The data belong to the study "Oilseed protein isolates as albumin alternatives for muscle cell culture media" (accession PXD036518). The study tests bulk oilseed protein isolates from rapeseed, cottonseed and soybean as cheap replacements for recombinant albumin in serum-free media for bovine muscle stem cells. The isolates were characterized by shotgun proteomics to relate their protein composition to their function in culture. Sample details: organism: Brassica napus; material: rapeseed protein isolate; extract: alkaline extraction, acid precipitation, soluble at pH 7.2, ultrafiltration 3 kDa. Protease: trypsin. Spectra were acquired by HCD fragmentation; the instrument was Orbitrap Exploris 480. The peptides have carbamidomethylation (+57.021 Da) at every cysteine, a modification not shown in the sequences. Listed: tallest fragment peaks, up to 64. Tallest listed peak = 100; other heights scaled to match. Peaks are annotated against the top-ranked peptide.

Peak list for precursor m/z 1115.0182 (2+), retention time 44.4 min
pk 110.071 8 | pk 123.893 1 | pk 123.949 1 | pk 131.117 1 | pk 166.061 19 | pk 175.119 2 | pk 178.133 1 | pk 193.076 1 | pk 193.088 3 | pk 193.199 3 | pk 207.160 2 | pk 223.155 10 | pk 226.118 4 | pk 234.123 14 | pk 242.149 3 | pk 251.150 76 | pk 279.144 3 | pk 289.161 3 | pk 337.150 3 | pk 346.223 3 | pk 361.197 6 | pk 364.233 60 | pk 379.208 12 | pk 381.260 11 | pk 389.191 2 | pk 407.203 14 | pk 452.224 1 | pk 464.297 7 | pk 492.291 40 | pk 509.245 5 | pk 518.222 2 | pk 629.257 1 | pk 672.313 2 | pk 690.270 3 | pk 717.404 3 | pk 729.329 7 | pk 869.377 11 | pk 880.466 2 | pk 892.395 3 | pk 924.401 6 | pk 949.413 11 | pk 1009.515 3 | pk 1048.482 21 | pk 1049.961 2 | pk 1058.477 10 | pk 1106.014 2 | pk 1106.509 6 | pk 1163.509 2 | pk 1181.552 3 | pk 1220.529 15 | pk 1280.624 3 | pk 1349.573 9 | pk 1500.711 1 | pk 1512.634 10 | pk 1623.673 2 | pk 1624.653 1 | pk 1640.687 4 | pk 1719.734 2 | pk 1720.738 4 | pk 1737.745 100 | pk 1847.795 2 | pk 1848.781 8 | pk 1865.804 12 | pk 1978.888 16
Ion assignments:
m/z 175.119: y1 +R
m/z 289.161: y3 +GG
m/z 452.224: y4 +Y
m/z 509.245: y5 +G
m/z 672.313: y6 +Y
m/z 729.329: y7 +G
m/z 892.395: y8 +Y
m/z 949.413: y9 +G
m/z 1048.482: y10 +V
m/z 1163.509: y11 +D
m/z 1220.529: y12 +G
m/z 1349.573: y13 +E
m/z 1512.634: y14 +Y
m/z 1640.687: y15 +Q
m/z 1737.745: y16 +P
m/z 869.377: y16++
m/z 1865.804: y17 +Q
m/z 1978.888: y18 +L
m/z 1058.477: y19++ +H
m/z 251.150: b2 +IH
m/z 364.233: b3 +L
m/z 492.291: b4 +Q
m/z 717.404: b6 +PQ
m/z 880.466: b7 +Y
m/z 1009.515: b8 +E
m/z 1181.552: b10 +GD
m/z 1280.624: b11 +V
m/z 1500.711: b13 +GY
m/z 1623.673: y15-NH3
m/z 1719.734: y16-H2O
m/z 1847.795: y17-H2O
m/z 1848.781: y17-NH3
m/z 924.401: y17-H2O++
m/z 1049.961: y19-NH3++
m/z 346.223: b3-H2O
m/z 223.155: a2
m/z 464.297: a4
m/z 1106.014: parent-H2O++
m/z 1106.509: parent-NH3++
m/z 226.118: int. QP
m/z 242.149: int. LQ
m/z 379.208: int. HLQ
m/z 518.222: int. PQYE
m/z 690.270: int. PQYEGD
m/z 110.071: imm H
m/z 1720.738: y16-H2O M+1
Rank 1: IHLQPQYEGDVGYGYGYGGR
Match probability: 99%
Lower-ranked matches: none found
Modified residues: none
Theoretical neutral mass: 2228.0287 Da
Share of listed intensity explained: 86%
Backbone bonds with an ion: 18 of 19
Protein: Oleosin S2-2 (S2, C3S7F1)
Taxon: Brassica napus
Observed mass: 2228.022 Da
Residues the ladder does not order: none